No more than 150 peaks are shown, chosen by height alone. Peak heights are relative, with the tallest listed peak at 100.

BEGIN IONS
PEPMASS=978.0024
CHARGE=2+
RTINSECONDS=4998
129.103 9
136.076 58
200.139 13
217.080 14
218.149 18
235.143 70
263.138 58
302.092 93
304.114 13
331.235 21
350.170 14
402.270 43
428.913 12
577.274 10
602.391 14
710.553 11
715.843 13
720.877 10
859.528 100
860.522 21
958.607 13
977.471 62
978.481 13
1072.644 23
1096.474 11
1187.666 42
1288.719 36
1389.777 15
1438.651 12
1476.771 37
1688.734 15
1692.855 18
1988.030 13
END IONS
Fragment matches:
218.149,y2
331.235,y3
402.270,y4
602.391,y6
859.528,y9
958.607,y10
1072.644,y11
1187.666,y12
1288.719,y13
1389.777,y14
1476.771,y15
1692.855,y17
263.138,b2
350.170,b3
1096.474,b10
129.103,y1-18
200.139,y2-18
235.143,a2
217.080,internal SE
304.114,internal SES
136.076,Y immonium
Possible peptides:
1. YVSESTTDNVGSLTVALAK (prob. 99%)
Mods: none
Molecular formula: C84H139N21O32
Theoretical neutral mass: 1953.9895 Da
Mass error: +0.4 ppm
Source protein: DhaL domain-containing protein (BSQ49_07610, A0A3S6QSD2)
Organism: Liquorilactobacillus hordei
Neutral mass: 1953.990 Da

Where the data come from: Recorded for this sample: organism: Liquorilactobacillus hordei; strain: TMW 1.1822; material: whole culture cells; treatment: none (single culture); time: 10 hour; medium: water kefir medium. The peptides come from proteins digested with trypsin. Fragmentation: HCD; instrument: Q Exactive HF.